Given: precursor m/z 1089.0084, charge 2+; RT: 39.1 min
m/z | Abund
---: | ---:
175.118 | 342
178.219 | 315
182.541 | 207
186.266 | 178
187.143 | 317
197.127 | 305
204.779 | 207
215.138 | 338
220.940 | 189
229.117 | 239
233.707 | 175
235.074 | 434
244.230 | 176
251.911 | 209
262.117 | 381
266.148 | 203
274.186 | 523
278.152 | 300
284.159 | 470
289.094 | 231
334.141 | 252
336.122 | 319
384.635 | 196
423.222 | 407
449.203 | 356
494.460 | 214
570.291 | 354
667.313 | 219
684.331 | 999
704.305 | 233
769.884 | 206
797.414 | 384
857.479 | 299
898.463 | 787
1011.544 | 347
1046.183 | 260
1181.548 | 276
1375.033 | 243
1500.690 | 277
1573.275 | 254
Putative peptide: ITSM[Oxidation]VENSC[Carbamidomethyl]QITINFFEK (prob. 99%)
Monoisotopic mass: 2176.0180 Da | Mass error: -7.3 ppm | Backbone bonds with an ion: 8 of 17 | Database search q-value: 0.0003
Peak assignments: 684.331 is y5; 898.463 is y7; 284.159 is b3-18; 235.074 is internal-SM[Oxidation]; 423.222 is y3; 797.414 is y6; 262.117 is internal-NF; 449.203 is b4; 570.291 is y4; 1011.544 is y8; 215.138 is b2; 336.122 is internal-TSM[Oxidation]; 187.143 is a2; 197.127 is b2-18; 334.141 is internal-SM[Oxidation]V; 229.117 is internal-VE; 289.094 is internal-C[Carbamidomethyl]Q

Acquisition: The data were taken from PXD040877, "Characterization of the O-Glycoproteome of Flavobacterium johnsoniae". Sample from Flavobacterium johnsoniae UW101. The sample: strain: UW101; material: soluble fraction; extract: SDS-PAGE gel bands, trypsin digest. Proteolytic enzyme: trypsin. Spectrometer: Orbitrap Fusion Lumos.